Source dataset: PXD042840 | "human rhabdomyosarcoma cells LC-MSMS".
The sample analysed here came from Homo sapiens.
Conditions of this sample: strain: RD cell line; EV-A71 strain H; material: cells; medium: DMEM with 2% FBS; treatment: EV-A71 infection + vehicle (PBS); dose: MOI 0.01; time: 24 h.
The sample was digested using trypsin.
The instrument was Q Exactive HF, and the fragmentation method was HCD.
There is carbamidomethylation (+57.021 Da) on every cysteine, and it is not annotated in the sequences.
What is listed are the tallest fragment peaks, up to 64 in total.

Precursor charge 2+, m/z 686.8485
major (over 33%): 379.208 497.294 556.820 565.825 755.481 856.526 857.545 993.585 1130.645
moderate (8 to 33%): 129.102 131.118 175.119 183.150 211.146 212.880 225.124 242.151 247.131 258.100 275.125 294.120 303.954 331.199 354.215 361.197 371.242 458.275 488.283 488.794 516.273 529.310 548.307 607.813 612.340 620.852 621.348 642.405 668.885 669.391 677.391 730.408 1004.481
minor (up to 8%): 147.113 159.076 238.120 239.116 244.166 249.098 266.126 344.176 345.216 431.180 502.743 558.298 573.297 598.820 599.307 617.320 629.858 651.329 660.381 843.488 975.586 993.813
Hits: {"KKNSDDAPWSPK": "90%"}
Mods: none; Molecular formula: C60H93N17O20; Precursor error: +3.0 ppm; Intensity explained: 7%; Protein's organism: Homo sapiens; Stretches of unproven order: K1-N3, D6-W9
Peak identities:
mz,ion
129.102,y1-H2O
147.113,y1
244.166,y2
331.199,y3
354.215,b3-NH3
371.242,b3
458.275,b4
573.297,b5